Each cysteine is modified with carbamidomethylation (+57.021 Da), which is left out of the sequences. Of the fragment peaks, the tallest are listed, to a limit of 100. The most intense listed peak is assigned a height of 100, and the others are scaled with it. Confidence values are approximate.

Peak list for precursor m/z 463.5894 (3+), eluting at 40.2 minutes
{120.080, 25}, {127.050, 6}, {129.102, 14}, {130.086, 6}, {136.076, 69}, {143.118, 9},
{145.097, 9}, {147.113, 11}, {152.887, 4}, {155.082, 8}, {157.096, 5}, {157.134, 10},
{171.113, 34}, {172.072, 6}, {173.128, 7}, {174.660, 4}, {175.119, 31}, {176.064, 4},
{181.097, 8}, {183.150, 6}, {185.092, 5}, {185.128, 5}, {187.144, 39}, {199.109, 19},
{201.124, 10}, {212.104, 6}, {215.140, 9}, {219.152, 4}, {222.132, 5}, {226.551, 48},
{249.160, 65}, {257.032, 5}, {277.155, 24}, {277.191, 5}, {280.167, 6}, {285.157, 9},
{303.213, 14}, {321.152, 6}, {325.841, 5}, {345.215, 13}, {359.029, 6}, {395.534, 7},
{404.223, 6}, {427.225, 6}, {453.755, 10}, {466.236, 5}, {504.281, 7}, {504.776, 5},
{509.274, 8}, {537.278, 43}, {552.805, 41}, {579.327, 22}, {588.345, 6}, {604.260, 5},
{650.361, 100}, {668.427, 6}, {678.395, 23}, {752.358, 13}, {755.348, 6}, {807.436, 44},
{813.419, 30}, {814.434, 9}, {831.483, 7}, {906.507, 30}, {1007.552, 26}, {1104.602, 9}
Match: IGNPTVEVFEKR
Match confidence: confident
Mods: none
Theoretical neutral mass: 1387.7460 Da
Precursor mass error: +0.3 ppm
Matched intensity: 33%
Measured neutral mass: 1387.746 Da
Annotated peaks:
| m/z | ion |
|---|---|
| 120.080 | imm. F |
| 143.118 | a2 |
| 171.113 | b2 |
| 175.119 | y1 |
| 285.157 | b3 |
| 303.213 | y2 |
| 404.223 | y6^2 |
| 453.755 | y7^2 |
| 466.236 | b5-17 |
| 504.281 | y8^2 |
| 552.805 | y9^2 |
| 579.327 | y4 |
| 678.395 | y5 |
| 807.436 | y6 |
| 906.507 | y7 |
| 1007.552 | y8 |
| 1104.602 | y9 |

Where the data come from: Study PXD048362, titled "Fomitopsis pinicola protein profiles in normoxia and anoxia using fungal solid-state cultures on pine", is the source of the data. The sample material stems from Fomitopsis pinicola. Proteolysis was carried out with trypsin. Spectra were acquired on Orbitrap Exploris 480.